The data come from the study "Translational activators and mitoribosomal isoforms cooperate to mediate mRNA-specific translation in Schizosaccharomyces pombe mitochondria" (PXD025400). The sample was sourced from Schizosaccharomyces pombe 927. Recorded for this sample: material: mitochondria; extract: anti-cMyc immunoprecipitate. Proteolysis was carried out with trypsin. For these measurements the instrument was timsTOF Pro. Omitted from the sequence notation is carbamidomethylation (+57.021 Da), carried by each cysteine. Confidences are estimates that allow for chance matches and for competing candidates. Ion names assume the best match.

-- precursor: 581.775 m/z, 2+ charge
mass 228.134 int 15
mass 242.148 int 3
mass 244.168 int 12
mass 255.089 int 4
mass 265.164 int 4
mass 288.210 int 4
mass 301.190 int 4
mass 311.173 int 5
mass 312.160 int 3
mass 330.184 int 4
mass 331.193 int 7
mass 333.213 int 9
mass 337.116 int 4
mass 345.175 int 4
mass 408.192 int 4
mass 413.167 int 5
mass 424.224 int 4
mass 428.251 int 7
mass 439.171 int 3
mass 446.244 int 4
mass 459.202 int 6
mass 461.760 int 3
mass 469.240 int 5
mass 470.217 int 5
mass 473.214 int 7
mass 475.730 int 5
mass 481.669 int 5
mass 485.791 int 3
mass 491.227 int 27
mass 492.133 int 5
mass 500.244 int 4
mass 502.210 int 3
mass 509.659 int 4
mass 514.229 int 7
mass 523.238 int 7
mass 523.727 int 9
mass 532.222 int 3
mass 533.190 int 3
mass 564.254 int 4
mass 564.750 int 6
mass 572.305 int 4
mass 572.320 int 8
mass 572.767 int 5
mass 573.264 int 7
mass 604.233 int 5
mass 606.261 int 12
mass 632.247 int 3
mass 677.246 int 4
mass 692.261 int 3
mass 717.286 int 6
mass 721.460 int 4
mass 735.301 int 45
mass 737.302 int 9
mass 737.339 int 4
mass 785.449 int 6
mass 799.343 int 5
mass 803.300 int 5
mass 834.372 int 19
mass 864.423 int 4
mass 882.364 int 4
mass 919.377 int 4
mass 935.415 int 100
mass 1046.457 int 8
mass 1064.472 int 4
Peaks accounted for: 228.134: b2, 244.168: y2, 301.190: a3, 311.173: b3-H2O, 312.160: b3-NH3, 331.193: y3, 428.251: b4, 459.202: y8-H2O++, 473.214: y4-H2O, 491.227: y4, 523.238: y9-H2O++, 523.727: y9-NH3++, 572.767: precursor-H2O++, 573.264: precursor-NH3++, 606.261: y5, 717.286: y6-H2O, 735.301: y6, 834.372: y7, 919.377: b8, 935.415: y8, 1046.457: y9-NH3
Proposed sequence: VQTVEDCSPK
Confidence in the match: 99%
Other candidates: nothing close
Elemental formula: C47H79N13O19S; Calculated monoisotopic mass: 1161.5336 Da; Intensity explained: 62%; Cleavages seen: 7 of 9